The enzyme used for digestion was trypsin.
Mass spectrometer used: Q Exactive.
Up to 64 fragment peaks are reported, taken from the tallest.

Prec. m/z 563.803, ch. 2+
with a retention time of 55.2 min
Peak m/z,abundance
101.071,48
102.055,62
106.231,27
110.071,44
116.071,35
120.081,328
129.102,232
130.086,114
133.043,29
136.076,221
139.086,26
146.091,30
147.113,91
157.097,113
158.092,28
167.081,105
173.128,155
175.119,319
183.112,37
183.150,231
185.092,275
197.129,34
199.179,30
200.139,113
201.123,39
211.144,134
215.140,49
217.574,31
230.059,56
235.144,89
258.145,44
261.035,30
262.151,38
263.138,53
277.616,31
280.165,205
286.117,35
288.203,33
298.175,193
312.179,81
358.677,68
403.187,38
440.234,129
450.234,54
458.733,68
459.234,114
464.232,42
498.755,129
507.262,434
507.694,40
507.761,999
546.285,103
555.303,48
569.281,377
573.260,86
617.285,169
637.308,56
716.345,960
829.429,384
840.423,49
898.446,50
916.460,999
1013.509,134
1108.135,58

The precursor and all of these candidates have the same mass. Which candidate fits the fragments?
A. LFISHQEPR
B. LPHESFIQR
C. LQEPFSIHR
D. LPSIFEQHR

It is D, LPSIFEQHR. Number of matched b and y ions: 3 for A, 6 for B, 4 for C and 13 for D.

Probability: 99%
Ion assignments: 101.071 (Q immonium), 102.055 (E immonium), 110.071 (H immonium), 120.081 (F immonium), 157.097 (int. PS-CO), 158.092 (y1-NH3), 167.081 (int. PS-H2O), 173.128 (int. SI-CO), 175.119 (y1), 183.112 (int. SI-H2O), 183.150 (a2), 185.092 (int. PS), 201.123 (int. SI), 211.144 (b2), 280.165 (b3-H2O), 298.175 (b3), 312.179 (y2), 358.677 (y5^2+), 440.234 (y3), 458.733 (y7^2+), 507.262 (y8^2+), 569.281 (y4), 716.345 (y5), 829.429 (y6), 898.446 (y7-H2O), 916.460 (y7), 1013.509 (y8)